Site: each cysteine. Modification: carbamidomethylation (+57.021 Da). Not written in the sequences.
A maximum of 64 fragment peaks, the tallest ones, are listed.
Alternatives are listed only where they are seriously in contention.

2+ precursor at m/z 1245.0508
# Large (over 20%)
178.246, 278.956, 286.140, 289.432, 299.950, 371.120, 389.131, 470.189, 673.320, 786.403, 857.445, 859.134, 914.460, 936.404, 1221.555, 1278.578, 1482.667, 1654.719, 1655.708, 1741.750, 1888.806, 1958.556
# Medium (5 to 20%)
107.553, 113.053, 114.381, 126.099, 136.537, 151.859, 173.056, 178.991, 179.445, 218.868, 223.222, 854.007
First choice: GDESVLFSGDGFGCFGALN[-17.0265]GGISDK
Confidence: 0.70
Neutral mass: 2488.087 Da
Labelled peaks: b2 = 173.056 | b4-H2O = 371.120 | b4 = 389.131 | b5-H2O = 470.189 | y7 = 673.320 | y8 = 786.403 | y9 = 857.445 | y10 = 914.460 | y19-NH3++ = 936.404 | y12 = 1221.555 | y13 = 1278.578 | y15 = 1482.667 | y17 = 1654.719 | y17 M+1 = 1655.708 | y18 = 1741.750 | y19 = 1888.806

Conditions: Origin (species): Prevotella intermedia ATCC 25611 = DSM 20706. Sample conditions: strain: ATCC 25611. Proteins were subjected to digestion with trypsin. The mass spectrometer was Orbitrap Fusion Lumos.